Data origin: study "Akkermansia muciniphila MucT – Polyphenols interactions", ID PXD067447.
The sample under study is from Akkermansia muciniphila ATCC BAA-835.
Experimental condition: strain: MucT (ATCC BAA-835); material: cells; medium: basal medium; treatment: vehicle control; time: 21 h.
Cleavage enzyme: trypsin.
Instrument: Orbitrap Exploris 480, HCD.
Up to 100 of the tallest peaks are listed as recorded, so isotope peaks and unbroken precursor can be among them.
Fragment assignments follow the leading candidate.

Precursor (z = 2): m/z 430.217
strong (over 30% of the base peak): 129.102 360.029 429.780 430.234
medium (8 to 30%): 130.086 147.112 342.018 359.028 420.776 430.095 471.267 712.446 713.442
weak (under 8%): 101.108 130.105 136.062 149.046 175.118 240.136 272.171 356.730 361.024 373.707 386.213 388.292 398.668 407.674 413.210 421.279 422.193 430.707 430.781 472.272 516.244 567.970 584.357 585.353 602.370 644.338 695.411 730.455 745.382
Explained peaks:
y1: 175.12
y2: 272.17
y4: 516.24
y5: 644.34
y6: 745.38
imm. K: 101.11
Proposed peptide: NTKDEPR
Confidence in the match: 90%
Also possible: none in contention
Chemical formula: C34H58N12O14; Monoisotopic mass: 858.4195 Da; Cleavages seen: 5 of 6; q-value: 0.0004